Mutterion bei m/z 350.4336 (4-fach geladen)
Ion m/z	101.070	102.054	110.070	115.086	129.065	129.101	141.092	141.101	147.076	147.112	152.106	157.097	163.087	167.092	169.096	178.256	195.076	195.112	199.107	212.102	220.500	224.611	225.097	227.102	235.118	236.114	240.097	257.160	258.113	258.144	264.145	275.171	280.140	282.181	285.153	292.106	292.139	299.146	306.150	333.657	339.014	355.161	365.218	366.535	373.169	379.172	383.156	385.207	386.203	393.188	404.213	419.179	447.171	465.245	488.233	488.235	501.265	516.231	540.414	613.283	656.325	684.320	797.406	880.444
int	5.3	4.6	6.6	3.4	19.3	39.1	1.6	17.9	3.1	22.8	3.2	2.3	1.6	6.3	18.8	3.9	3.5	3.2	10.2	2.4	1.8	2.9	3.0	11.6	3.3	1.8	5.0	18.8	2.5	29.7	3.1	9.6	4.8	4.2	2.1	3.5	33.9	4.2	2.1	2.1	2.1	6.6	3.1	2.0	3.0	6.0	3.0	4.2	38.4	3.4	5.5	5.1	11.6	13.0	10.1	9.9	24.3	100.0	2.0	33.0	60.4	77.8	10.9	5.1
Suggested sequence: [Carbamidomethyl]-PHSHPALTPEQK
Confidence: 70%
Also possible: another sequence or form (30%)
Precursor neutral mass: 1397.705 Da
Matched peaks: y1 (147.112), y2 (275.171), y3 (404.213), y4 (501.265), b2 (292.139), b3 (379.172), b4 (516.231), b5 (613.283), b6 (684.320), b7 (797.406), y1-H2O (129.101), y2-H2O (257.160), y2-NH3 (258.144), y3-H2O (386.203), y7-NH3^2 (385.207), b6-H2O^2 (333.657), b8-H2O (880.444), a2 (264.145), a4 (488.235), a6 (656.325), PA-CO internal (141.101), PA internal (169.096), TP internal (199.107), HS internal (225.097), PE internal (227.102), HP internal (235.118), PAL internal (282.181), PEQ internal (355.161), SHPA internal (393.188), imm Q (101.070), imm E (102.054), imm H (110.070)

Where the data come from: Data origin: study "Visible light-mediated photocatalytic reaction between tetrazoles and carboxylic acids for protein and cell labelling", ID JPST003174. Sample details: material: aldolase protein. Digestion: trypsin. The technique used to fragment the peptides was HCD.